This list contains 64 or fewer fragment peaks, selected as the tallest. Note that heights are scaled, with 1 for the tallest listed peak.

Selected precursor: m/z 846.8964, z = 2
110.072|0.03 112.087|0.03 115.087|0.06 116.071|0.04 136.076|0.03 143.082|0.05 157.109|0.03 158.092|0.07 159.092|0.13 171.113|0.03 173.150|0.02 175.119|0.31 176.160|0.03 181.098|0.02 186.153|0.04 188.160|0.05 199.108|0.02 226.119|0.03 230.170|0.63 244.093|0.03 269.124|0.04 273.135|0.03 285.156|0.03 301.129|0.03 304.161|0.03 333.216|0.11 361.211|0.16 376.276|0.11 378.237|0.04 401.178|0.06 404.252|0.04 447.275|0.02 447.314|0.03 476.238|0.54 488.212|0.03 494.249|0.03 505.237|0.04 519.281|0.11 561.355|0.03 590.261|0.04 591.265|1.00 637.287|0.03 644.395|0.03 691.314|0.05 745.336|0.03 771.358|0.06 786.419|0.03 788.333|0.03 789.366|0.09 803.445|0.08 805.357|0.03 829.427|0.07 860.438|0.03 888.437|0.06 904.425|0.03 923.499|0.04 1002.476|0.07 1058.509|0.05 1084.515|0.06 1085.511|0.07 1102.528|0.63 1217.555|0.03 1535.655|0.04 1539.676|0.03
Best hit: (tmt)-MDDPTVNWSNER (0.99)
Chemical formula: C68[13C]4H110N19[15N]O25S
Calculated monoisotopic mass: 1691.7776 Da
Backbone bonds with an ion: 9 of 11
Assignments: y1 (175.119), y2 (304.161), y4 (505.237), y5 (691.314), y6 (805.357), y7 (904.425), y9 (1102.528), y10 (1217.555), b1 (361.211), b2 (476.238), b3 (591.265), b5 (789.366), b6 (888.437), b7 (1002.476), y1-18 (157.109), y1-17 (158.092), y3-17 (401.178), y4-17 (488.212), y6-17 (788.333), y9-18 (1084.515), y9-17 (1085.511), b5-18 (771.358), a1 (333.216), a6 (860.438), internal PT-28 (171.113), internal PT-18 (181.098), internal PT (199.108), internal NE (244.093), internal NW-28 (273.135), internal NW (301.129), imm. R-17 (112.087), imm. W (159.092), tag ion (230.170)

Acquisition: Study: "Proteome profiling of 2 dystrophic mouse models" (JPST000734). Sample origin: Mus musculus. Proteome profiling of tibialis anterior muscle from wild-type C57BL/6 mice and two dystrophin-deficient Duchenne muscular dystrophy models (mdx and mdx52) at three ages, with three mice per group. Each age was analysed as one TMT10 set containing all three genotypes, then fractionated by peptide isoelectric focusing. Muscle cryosections lysed in SDS, filter-aided digestion with trypsin, TMT10plex labelling, IPG-IEF pH 3.7-4.9 peptide fractionation; nanoLC C18 with DMSO/formic acid gradient, Q Exactive data-dependent top-5 HCD. Sample conditions: strain: C57BL/6 background; material: tibialis anterior muscle; health: mixed: healthy and Duchenne muscular dystrophy models; time: 80 weeks of age; multiplexed genotypes: wild type, mdx, mdx52 (3 mice each); fraction: IEF fraction 09. Cleavage enzyme: trypsin. Instrument used: Q Exactive. Fragmentation used: HCD.